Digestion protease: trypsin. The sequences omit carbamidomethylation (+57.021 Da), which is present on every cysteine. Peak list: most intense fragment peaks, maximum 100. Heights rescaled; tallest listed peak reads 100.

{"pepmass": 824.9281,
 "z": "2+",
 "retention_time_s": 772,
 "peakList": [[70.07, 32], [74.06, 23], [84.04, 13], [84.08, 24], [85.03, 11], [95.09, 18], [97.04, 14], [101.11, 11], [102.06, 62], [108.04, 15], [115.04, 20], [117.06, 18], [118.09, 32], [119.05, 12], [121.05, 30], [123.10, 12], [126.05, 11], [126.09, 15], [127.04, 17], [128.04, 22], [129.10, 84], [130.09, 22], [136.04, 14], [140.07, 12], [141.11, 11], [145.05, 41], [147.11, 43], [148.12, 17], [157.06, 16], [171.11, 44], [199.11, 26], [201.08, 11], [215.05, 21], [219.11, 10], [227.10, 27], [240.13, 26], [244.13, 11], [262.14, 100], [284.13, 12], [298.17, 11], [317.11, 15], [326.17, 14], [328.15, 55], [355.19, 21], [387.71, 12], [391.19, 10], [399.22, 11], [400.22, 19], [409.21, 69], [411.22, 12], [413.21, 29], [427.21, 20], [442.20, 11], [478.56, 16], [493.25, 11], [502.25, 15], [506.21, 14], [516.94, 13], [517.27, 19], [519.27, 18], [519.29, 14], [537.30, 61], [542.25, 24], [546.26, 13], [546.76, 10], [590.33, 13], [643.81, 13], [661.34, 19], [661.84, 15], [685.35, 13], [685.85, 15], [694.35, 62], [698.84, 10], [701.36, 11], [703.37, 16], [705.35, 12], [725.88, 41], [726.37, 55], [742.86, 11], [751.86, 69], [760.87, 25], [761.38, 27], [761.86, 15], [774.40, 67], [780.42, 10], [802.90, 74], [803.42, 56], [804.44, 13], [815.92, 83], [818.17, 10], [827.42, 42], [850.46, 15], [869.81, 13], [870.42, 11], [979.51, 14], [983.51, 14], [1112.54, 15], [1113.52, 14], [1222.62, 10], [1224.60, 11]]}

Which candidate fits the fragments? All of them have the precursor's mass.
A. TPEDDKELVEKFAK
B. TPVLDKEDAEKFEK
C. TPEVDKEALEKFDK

C, sequence TPEVDKEALEKFDK. Count the b and y ions that match: 7 for A, 5 for B and 19 for C.

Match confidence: confident
Labelled peaks:
P immonium 70.07
a1+ 74.06
E-H2O immonium 84.04
K immonium 101.11
E immonium 102.06
y1-H2O+ 129.10
y1-NH3+ 130.09
y1+ 147.11
a2+ 171.11
b2+ 199.11
y2-H2O+ 244.13
y2+ 262.14
b3+ 328.15
y3-H2O+ 391.19
a4+ 399.22
y3+ 409.21
b4+ 427.21
y4-H2O+ 519.29
y4+ 537.30
b5+ 542.25
y11++ 661.34
b12-H2O++ 685.35
b12-NH3++ 685.85
b12++ 694.35
y12++ 725.88
b13-H2O++ 742.86
b13++ 751.86
y13++ 774.40
prec-H2O++ 815.92
y7+ 850.46
b8+ 870.42
y8+ 979.51
b9+ 983.51
b10+ 1112.54
y10+ 1222.62